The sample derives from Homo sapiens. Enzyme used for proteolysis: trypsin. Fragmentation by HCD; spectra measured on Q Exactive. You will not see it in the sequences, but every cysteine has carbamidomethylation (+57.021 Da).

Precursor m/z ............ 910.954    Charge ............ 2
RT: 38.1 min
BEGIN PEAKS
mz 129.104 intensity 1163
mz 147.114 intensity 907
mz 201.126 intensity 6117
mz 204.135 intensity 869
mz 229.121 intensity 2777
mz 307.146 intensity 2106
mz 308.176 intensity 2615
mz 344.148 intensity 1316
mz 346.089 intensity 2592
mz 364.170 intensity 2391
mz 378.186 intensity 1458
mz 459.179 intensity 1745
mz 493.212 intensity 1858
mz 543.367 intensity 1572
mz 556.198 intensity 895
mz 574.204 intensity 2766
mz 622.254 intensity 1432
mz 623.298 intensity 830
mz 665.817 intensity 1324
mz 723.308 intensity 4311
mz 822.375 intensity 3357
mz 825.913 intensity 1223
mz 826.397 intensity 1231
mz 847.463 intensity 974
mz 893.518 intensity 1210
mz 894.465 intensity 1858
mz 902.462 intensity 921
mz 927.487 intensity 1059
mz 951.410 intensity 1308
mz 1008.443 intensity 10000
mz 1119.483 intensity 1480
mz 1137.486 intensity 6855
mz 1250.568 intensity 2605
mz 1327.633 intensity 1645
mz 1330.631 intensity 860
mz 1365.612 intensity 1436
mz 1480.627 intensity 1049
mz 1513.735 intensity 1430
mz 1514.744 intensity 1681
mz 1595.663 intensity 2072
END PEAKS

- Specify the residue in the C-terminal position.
  Lysine (K).

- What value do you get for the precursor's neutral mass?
  Applying (m/z − 1.00728) × 2 yields 1819.893 Da.

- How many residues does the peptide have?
  Length: 16 residues.

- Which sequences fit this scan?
  LGHWEEAAHDLALACK
Estimated confidence: 0.99

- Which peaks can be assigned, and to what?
  - y1 +K, 147.114
- y2 +C, 307.146
- y3 +A, 378.186
- y8, 927.487
- y12, 1327.633
- y13 +W, 1513.735
- y14++ +H, 825.913
- b3 +LGH, 308.176
- b5 +WE, 623.298
- b12, 1330.631
- b12++, 665.817
- b14 +LA, 1514.744
- y1-H2O, 129.104

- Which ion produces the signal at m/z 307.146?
  m/z 307.146 corresponds to y2, i.e. the last 2 residues (CK), charge 1+.

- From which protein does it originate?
  Putative protein FAM10A4 (ST13P4, Q8IZP2), residues 191 to 206; the same sequence is also encoded elsewhere (other genes: 1).

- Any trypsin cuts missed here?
  No.